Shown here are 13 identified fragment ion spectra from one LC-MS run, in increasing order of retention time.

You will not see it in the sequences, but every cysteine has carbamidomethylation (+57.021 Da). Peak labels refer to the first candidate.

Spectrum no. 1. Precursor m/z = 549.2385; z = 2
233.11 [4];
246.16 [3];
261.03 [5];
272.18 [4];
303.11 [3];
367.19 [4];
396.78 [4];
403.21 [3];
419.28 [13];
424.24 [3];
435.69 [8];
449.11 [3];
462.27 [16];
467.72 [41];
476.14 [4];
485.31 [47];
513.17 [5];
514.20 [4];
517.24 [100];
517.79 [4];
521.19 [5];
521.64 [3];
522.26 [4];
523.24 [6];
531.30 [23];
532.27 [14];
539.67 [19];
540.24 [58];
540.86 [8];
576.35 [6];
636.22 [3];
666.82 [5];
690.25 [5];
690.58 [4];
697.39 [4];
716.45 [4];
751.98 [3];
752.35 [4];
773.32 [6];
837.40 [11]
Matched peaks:
a2: 233.11
b2: 261.03
y7^2: 419.28
y4: 462.27
y8^2: 467.72
prec-18^2: 540.24
y5: 576.35
b5: 636.22
y6: 690.25
y7: 837.40
Best match: YPM[Oxidation]NNPM[Oxidation]AK
Conf.: very high, 99%
Elemental formula: C46H72N12O15S2; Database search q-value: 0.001; Measured neutral mass: 1096.462 Da; Order taken from the database: P6-K9

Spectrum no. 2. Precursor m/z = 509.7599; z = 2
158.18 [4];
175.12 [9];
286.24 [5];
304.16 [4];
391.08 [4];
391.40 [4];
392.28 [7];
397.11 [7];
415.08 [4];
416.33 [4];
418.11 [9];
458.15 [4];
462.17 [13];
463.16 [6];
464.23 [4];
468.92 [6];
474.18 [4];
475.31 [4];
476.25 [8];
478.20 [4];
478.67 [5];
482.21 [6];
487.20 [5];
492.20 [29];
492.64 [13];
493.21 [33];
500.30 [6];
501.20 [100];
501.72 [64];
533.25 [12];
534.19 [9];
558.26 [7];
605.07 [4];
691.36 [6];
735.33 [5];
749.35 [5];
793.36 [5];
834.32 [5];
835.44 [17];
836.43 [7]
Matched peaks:
y1-17: 158.18
y1: 175.12
y2: 304.16
y3: 391.08
b4-18: 397.11
b4: 415.08
y8^2: 418.11
y4: 462.17
prec-17^2: 501.72
y5: 533.25
y8: 834.32
Best match: LATEAAASER
Conf.: very high, 99%
Elemental formula: C41H71N13O17; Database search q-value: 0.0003; Measured neutral mass: 1017.505 Da; Order taken from the database: L1-A2, T3-E4

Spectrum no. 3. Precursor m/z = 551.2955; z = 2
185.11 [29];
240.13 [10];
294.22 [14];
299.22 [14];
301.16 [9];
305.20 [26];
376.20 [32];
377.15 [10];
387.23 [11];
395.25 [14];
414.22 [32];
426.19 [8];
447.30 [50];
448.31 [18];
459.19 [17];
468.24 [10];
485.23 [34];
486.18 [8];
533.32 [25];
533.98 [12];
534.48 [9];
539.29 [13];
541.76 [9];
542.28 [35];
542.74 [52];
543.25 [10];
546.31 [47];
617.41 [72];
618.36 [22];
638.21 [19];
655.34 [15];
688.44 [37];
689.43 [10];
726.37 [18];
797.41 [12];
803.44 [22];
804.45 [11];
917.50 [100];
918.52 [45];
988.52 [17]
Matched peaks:
b2: 185.11
b3: 299.22
y3: 305.20
y4: 376.20
y4+i: 377.15
b4: 414.22
y5: 447.30
y5+i: 448.31
y10^2: 459.19
b5-17: 468.24
b5: 485.23
b5+i: 486.18
b6-17: 539.29
prec-18^2: 542.74
y6: 546.31
y7: 617.41
y7+i: 618.36
b7: 655.34
y8: 688.44
y8+i: 689.43
b8: 726.37
b9: 797.41
y9: 803.44
y9+i: 804.45
y10: 917.50
y10+i: 918.52
y11: 988.52
Best match: IANDAAVAAGTK
Conf.: very high, 99%
Elemental formula: C46H80N14O17; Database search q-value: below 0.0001; Measured neutral mass: 1100.576 Da; Order taken from the database: G10-K12

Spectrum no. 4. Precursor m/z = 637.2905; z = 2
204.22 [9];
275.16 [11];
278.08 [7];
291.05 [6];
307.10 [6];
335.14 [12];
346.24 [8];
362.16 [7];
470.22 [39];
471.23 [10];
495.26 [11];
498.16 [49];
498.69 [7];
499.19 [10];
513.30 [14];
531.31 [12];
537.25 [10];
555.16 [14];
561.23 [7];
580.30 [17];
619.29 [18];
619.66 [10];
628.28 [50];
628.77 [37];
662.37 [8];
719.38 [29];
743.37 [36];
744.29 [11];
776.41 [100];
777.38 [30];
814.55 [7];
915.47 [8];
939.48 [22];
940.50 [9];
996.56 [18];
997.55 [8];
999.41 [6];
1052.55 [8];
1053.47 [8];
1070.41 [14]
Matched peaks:
y2: 204.22
y3: 275.16
b3: 278.08
a4: 307.10
b4: 335.14
y4: 346.24
y10^2 or a5: 470.22
b5: 498.16
y11^2: 498.69
b6-18: 537.25
b6: 555.16
y6: 561.23
y12^2: 580.30
prec-18^2: 628.28
y7: 662.37
y8: 719.38
y9: 776.41
y9+i: 777.38
y10: 939.48
y10+i: 940.50
y11: 996.56
y11+i: 997.55
b11: 999.41
b12: 1070.41
Best match: GGYGYGGTNTAAGK
Conf.: very high, 99%
Elemental formula: C54H80N16O20; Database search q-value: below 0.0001; Measured neutral mass: 1272.566 Da; Order taken from the database: N9-T10, G13-K14

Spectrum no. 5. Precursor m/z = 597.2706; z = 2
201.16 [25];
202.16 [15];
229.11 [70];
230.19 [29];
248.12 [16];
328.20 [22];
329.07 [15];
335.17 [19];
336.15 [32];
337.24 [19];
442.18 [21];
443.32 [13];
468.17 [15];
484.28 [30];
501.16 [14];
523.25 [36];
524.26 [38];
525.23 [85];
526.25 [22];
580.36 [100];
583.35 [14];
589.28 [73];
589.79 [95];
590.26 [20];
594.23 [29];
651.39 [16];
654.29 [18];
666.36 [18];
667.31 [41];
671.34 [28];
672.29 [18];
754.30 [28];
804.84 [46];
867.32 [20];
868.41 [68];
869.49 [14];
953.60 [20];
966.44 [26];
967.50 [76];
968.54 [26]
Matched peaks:
a2: 201.16
b2: 229.11
b3: 328.20
y2: 335.17
b4: 442.18
y4: 523.25
b6-17: 583.35
y5: 594.23
b7-17: 654.29
b7: 671.34
Best match: VEVNSAAGMCR
Conf.: very high, 99%
Elemental formula: C46H80N16O17S2; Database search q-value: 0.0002; Measured neutral mass: 1192.527 Da; Order taken from the database: V1-E2, S5-A6, G8-M9, C10-R11

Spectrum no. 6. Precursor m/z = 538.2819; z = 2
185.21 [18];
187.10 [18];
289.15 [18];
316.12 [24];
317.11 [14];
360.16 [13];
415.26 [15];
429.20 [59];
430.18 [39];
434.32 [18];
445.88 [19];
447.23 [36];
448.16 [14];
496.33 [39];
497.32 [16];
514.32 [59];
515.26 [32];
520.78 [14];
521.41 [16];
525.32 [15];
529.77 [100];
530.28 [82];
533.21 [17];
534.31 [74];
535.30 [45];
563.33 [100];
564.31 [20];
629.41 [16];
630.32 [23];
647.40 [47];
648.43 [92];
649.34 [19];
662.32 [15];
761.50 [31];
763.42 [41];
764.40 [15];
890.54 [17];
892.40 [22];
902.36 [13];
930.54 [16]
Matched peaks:
b2: 187.10
y3: 289.15
b3: 316.12
y4: 360.16
b4: 429.20
y5: 447.23
y5+i: 448.16
prec-18^2: 529.77
y6: 534.31
b6 or y7-18: 629.41
y7-17: 630.32
y7: 647.40
Best match: ADELLSSAAAK
Conf.: very high, 99%
Elemental formula: C45H78N12O18; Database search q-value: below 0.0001; Measured neutral mass: 1074.549 Da; Order taken from the database: A1-D2, A9-K11

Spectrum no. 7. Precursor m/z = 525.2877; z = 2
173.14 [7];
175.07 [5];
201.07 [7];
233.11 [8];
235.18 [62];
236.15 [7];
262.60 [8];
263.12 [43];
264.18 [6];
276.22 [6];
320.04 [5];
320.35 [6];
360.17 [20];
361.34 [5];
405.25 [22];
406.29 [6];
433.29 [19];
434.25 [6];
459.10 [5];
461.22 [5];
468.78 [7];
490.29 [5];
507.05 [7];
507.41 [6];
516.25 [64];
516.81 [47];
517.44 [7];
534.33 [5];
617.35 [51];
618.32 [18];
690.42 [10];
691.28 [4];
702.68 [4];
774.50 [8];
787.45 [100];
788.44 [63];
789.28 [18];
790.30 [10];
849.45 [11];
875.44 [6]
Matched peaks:
y1: 175.07
a2: 235.18
b2: 263.12
b3: 320.04
y3: 360.17
y3+i: 361.34
a4: 405.25
b4: 433.29
b4+i: 434.25
b5: 534.33
y6: 617.35
y6+i: 618.32
b7: 690.42
b7+i: 691.28
y8: 787.45
y8+i: 788.44
b9: 875.44
Best match: YVGLTGVGQR
Conf.: very high, 99%
Elemental formula: C46H76N14O14; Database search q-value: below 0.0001; Measured neutral mass: 1048.561 Da; Order taken from the database: Y1-V2, G6-V7, G8-Q9

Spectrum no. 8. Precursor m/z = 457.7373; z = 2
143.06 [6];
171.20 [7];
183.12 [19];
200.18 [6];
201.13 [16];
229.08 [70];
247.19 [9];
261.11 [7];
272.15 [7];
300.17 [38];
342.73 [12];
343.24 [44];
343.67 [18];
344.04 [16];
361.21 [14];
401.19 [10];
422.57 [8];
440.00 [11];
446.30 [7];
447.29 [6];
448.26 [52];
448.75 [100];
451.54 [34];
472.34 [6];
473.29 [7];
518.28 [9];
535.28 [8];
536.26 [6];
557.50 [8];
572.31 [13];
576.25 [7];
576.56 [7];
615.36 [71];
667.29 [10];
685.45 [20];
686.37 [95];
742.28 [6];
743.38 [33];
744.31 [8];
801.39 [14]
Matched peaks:
a2: 201.13
b2: 229.08
y3: 261.11
a3: 272.15
b3: 300.17
y7^2: 343.67
y8^2: 401.19
prec-18^2: 448.75
y5: 518.28
y6: 615.36
y7: 686.37
y8: 801.39
Best match: LDAPAWGGK
Conf.: very high, 99%
Elemental formula: C42H63N11O12; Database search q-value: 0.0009; Measured neutral mass: 913.460 Da; Order taken from the database: A5-W6, G7-K9

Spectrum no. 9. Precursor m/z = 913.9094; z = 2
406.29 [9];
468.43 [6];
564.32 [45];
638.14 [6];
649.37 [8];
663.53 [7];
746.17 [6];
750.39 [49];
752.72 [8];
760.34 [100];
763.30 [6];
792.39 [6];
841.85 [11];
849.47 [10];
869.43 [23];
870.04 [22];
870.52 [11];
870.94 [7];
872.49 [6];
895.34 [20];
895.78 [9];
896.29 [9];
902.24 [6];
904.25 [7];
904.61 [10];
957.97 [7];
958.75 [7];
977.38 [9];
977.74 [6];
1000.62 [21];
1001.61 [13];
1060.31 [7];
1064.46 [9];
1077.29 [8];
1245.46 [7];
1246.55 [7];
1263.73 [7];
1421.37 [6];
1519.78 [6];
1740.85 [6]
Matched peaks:
y3: 406.29
y5: 564.32
b6: 649.37
y6: 663.53
b7-17: 746.17
y7: 750.39
y14^2: 760.34
b7: 763.30
y15^2: 841.85
y8: 849.47
prec-18^2: 904.61
y9: 977.38
b10-17: 1060.31
y10: 1064.46
b10: 1077.29
b12-18: 1245.46
b12-17: 1246.55
b12: 1263.73
y14: 1519.78
Best match: SGYPEDNSQVSVSAMQK
Conf.: very high, 99%
Elemental formula: C75H119N21O30S; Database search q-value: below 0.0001; Measured neutral mass: 1825.804 Da; Order taken from the database: S1-G2, P4-D6, S13-A14, M15-K17

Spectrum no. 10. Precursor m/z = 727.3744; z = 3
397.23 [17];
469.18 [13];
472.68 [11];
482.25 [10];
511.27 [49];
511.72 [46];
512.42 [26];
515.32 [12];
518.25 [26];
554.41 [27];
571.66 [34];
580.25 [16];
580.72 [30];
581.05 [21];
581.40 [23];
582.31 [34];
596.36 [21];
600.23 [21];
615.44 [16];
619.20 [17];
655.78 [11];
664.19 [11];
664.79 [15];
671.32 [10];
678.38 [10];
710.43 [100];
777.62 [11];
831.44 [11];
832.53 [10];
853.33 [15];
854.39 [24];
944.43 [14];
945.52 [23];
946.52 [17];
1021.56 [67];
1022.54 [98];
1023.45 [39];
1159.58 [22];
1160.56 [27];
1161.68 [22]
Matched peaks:
b5: 397.23
y4: 482.25
y10^2: 511.27
b12^2: 580.72
y5: 596.36
b9: 831.44
y8: 853.33
b10: 944.43
y10: 1021.56
b12: 1159.58
Best match: GGGPQHLALLSQPAGSINGSYR
Conf.: high, 90%
Elemental formula: C94H150N30O30; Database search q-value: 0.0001; Measured neutral mass: 2179.101 Da; Order taken from the database: G1-Q5, H6-L9, S11-Q12, P13-A14, G15-I17, G19-R22

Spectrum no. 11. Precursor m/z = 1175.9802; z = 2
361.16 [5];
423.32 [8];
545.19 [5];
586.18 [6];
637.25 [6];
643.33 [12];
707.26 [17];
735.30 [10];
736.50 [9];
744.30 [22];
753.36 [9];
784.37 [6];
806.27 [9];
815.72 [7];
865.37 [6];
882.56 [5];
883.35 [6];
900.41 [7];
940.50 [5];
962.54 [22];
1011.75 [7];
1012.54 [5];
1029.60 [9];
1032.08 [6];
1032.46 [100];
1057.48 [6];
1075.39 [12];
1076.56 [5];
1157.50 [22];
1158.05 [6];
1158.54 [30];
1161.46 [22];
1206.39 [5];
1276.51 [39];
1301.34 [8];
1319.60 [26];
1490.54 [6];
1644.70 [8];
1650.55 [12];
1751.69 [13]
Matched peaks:
y3: 361.16
y6: 707.26
y7: 806.27
y9: 1032.46
b9-18: 1057.48
b9: 1075.39
b9+i: 1076.56
y10: 1161.46
y11: 1276.51
b11: 1319.60
y13: 1490.54
b14: 1644.70
y14: 1650.55
y15: 1751.69
Best match: ELIDETCDVDEPEVCADEGR
Conf.: very high, 99%
Elemental formula: C93H147N25O42S2; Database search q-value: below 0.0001; Measured neutral mass: 2349.946 Da; Order taken from the database: E1-E5, D8-V9, P12-E13, C15-D17, E18-R20

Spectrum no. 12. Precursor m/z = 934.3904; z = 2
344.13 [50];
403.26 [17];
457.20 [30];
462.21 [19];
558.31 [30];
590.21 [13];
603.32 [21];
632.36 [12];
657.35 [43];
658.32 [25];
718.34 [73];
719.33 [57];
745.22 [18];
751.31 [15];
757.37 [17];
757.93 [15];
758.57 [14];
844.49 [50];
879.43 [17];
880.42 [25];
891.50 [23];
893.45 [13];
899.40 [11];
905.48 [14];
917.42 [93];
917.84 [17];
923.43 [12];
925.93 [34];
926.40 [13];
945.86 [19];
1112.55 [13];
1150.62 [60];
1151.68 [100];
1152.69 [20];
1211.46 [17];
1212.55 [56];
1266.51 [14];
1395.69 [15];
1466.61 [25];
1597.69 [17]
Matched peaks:
b4 or y3: 403.26
b6 or y5: 603.32
b7: 718.34
b8-18: 757.37
y7: 879.43
y10: 1150.62
Best match: VMGDAEDGDVEFAEMPR
Conf.: high, 90%
Elemental formula: C77H118N20O30S2; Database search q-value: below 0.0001; Measured neutral mass: 1866.766 Da; Order taken from the database: V1-D7, G8-V10, E11-R17

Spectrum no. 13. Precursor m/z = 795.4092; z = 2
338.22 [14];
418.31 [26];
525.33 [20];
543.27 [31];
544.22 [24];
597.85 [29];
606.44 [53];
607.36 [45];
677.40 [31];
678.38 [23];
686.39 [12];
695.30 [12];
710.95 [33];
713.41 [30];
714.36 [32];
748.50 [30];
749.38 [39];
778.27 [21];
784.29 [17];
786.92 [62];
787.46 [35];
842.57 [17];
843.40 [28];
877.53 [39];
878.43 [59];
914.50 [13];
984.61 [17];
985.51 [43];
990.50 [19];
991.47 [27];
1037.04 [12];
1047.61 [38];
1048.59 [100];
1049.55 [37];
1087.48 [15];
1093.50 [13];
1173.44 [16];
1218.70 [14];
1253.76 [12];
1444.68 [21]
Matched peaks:
y4: 418.31
b6-18: 525.33
b6: 543.27
y6: 606.44
y7: 677.40
b8: 713.41
y8: 748.50
b9: 842.57
y9: 877.53
b11: 984.61
y10: 990.50
y11: 1047.61
Best match: AVSDGLGLEAAGMSLAK
Conf.: high, 90%
Elemental formula: C67H116N18O24S; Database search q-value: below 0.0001; Measured neutral mass: 1588.804 Da; Order taken from the database: A1-L6, G12-M13, S14-K17

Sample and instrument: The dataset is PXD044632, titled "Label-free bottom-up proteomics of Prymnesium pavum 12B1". Sample: Prymnesium parvum. Conditions of this sample: strain: 12B1; material: lyophilized cell pellet; extract: tryptic peptides (urea/SDS lysate). The digesting enzyme was trypsin. The instrument was Orbitrap Fusion, and the fragmentation method was CID. Expect fragment mass errors of up to 0.5 m/z.